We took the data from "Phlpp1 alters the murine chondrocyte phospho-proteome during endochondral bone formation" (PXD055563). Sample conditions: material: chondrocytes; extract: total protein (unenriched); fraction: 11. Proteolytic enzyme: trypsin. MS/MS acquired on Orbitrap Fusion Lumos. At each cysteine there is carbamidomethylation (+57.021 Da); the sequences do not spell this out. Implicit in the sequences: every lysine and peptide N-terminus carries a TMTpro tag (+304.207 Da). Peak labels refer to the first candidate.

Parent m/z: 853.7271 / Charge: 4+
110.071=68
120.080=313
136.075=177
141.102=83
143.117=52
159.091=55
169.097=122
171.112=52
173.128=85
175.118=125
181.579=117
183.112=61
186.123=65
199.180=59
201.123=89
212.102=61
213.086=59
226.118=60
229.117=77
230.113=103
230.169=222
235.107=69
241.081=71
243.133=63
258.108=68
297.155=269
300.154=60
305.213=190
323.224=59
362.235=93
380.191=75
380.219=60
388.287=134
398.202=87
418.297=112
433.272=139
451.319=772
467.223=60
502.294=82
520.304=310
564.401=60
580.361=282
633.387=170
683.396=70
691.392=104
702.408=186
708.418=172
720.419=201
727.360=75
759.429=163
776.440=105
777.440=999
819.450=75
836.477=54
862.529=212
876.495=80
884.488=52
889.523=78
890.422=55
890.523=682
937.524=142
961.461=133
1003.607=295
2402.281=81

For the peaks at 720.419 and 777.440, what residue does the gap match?
The step is 57.021; glycine (G) has residue mass 57.021 and matches it.

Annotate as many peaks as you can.
451.319 y1, 580.361 y2, 708.418 y3, 836.477 y4, 937.524 y5, 362.235 b1, 433.272 b2, 520.304 b3, 633.387 b4, 720.419 b5, 777.440 b6, 890.523 b7, 1003.607 b8, 691.392 y3-17, 819.450 y4-17, 502.294 b3-18, 702.408 b5-18, 759.429 b6-18, 862.529 a7, 141.102 int PA-28, 143.117 int GL-28, 169.097 int PA, 171.112 int GL, 173.128 int SL-28, 183.112 int SL-18, 201.123 int SL, 212.102 int QT-18, 229.117 int LD, 230.113 int QT, 235.107 int YA, 243.133 int LE, 258.108 int QE, 297.155 int PAQ, 300.154 int LDA, 398.202 int PAQT, 136.075 immonium Y, 305.213 cleaved tag

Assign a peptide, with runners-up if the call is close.
GASLSGLLPAQTSLEYALLDAVTQQEK
Chance of being right: 0.99